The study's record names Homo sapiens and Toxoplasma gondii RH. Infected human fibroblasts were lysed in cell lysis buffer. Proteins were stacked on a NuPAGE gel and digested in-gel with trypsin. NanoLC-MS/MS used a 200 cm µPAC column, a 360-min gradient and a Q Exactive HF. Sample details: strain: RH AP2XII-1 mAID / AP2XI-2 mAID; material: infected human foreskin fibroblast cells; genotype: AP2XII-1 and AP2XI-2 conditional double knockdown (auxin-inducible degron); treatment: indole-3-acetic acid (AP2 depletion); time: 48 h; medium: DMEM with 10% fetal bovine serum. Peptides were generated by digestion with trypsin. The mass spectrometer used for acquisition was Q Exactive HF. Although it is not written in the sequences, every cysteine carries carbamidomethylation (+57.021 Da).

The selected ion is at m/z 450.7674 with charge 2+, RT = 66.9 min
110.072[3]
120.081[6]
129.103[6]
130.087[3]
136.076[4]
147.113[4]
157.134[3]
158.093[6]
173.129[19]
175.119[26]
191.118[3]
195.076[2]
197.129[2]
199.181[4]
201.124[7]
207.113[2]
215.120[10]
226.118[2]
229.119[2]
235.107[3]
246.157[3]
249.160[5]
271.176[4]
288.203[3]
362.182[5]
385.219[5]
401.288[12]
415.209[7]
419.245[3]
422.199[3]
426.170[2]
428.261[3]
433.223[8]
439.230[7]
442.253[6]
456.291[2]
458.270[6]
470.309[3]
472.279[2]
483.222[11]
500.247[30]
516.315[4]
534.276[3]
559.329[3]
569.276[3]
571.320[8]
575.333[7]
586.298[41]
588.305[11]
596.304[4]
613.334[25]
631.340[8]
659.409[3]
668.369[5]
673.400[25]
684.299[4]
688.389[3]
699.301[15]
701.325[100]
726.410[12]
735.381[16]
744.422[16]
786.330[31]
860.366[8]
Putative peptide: RLDDLLR (prob. 98%)
Modified residues: none
Formula: C38H69N13O12
Monoisotopic mass: 899.5189 Da
Mass error: +1.5 ppm
Intensity explained: 28%
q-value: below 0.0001
Order not fixed by the main ion series: none
What each peak is:
110.072[3] (?)
120.081[6] (?)
129.103[6] (?)
130.087[3] (?)
136.076[4] (?)
147.113[4] (?)
157.134[3] (?)
158.093[6] (y1-NH3)
173.129[19] (?)
175.119[26] (y1)
191.118[3] (?)
195.076[2] (?)
197.129[2] (?)
199.181[4] (?)
201.124[7] (?)
207.113[2] (?)
215.120[10] (?)
226.118[2] (?)
229.119[2] (?)
235.107[3] (?)
246.157[3] (?)
249.160[5] (?)
271.176[4] (y2-NH3)
288.203[3] (y2)
362.182[5] (?)
385.219[5] (b3)
401.288[12] (y3)
415.209[7] (?)
419.245[3] (?)
422.199[3] (?)
426.170[2] (?)
428.261[3] (?)
433.223[8] (?)
439.230[7] (?)
442.253[6] (precursor-NH3++)
456.291[2] (?)
458.270[6] (?)
470.309[3] (?)
472.279[2] (?)
483.222[11] (b4-NH3)
500.247[30] (b4)
516.315[4] (y4)
534.276[3] (?)
559.329[3] (?)
569.276[3] (?)
571.320[8] (?)
575.333[7] (?)
586.298[41] (?)
588.305[11] (?)
596.304[4] (b5-NH3)
613.334[25] (b5)
631.340[8] (y5)
659.409[3] (?)
668.369[5] (?)
673.400[25] (?)
684.299[4] (?)
688.389[3] (?)
699.301[15] (?)
701.325[100] (?)
726.410[12] (b6)
735.381[16] (?)
744.422[16] (y6)
786.330[31] (?)
860.366[8] (?)